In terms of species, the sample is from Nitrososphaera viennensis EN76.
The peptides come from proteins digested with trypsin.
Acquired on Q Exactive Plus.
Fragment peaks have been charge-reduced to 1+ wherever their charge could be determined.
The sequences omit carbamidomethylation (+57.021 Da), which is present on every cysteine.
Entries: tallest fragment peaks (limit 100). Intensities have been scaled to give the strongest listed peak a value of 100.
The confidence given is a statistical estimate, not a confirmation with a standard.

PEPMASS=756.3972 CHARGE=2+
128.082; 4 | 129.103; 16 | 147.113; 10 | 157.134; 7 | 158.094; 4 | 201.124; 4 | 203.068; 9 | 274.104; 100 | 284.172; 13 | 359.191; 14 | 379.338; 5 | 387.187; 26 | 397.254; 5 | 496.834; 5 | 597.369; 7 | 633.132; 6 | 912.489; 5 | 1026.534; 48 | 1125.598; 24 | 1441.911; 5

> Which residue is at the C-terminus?
Lysine, i.e. K.

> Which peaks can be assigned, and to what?
y1-H2O: 129.10
y1: 147.11
int(SI): 201.12
b2: 203.07
b3: 274.10
y2: 284.17
a4: 359.19
b4: 387.19
y3: 397.25
y5: 597.37
y7: 912.49
y8: 1026.53
y9: 1125.60

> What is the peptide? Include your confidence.
1. SDAIVNWESIIHK [near certain]

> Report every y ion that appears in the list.
y1, y2, y3, y5, y7, y8 and y9.

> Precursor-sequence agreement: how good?
m/z calculated: 756.3963. Resulting error: +1.2 ppm.

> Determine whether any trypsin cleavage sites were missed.
No.